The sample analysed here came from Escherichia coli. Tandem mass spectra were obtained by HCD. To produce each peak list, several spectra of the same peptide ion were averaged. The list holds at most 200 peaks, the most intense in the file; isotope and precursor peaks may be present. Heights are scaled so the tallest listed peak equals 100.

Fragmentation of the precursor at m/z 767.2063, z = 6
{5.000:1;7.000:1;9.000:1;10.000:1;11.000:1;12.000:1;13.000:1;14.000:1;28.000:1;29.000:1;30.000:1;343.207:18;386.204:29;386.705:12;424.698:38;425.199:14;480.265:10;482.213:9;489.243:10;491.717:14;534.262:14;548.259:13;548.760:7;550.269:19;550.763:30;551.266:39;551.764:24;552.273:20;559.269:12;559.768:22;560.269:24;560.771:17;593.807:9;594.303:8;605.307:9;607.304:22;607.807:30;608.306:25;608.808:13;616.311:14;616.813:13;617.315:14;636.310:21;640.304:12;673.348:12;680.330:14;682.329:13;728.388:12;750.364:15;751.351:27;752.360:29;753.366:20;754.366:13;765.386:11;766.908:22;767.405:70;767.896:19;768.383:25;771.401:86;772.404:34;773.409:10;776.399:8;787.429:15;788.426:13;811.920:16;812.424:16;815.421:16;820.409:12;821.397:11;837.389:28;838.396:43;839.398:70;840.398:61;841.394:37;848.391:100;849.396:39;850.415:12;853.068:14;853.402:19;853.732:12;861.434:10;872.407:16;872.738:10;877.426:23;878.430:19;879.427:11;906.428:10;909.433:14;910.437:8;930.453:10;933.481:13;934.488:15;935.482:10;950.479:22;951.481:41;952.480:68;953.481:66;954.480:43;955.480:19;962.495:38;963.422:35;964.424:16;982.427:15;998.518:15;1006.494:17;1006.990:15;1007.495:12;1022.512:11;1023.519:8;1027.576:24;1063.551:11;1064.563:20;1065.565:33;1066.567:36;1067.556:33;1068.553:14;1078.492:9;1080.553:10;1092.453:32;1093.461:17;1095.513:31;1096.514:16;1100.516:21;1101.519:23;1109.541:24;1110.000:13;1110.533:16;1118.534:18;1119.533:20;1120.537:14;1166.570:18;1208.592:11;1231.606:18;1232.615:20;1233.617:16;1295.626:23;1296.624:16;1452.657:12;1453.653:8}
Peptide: TIDRIESFFGELGFTVATGPEIEDDYHNFDALNIPGHHPAR
Match confidence: fairly high, 90%
Modifications: none; Elemental formula: C207H301N55O65; Monoisotopic mass: 4597.1939 Da; Explained intensity: 26%; Cleavages seen: 13 of 40; Protein: Phenylalanine--tRNA ligase alpha subunit (pheS, P08312); Protein positions: 112-152; Protein's organism: Escherichia coli
Interpreted peaks: 343.207: y3+, 480.265: y4+, 617.315: y5+, 771.401: y7+, 386.204: y7++, 998.518: y9+, 853.068: y22+++, 750.364: y40^6, 728.388: b6+, 815.421: b7+, 962.495: b8+, 1109.541: b9+, 1166.570: b10+, 1295.626: b11+, 839.398: y15-H2O++, 1100.516: y19-H2O++, 848.391: b15-H2O++, 933.481: b17-H2O++, 787.429: a7+, 934.488: a8+, 386.705: y7++ isotope, 772.404: y7+ isotope, 773.409: y7+ 2nd isotope, 788.426: a7+ isotope, 853.402: y22+++ isotope, 853.732: y22+++ 2nd isotope, 935.482: a8+ isotope, 1110.533: b9+ isotope, 1296.624: b11+ isotope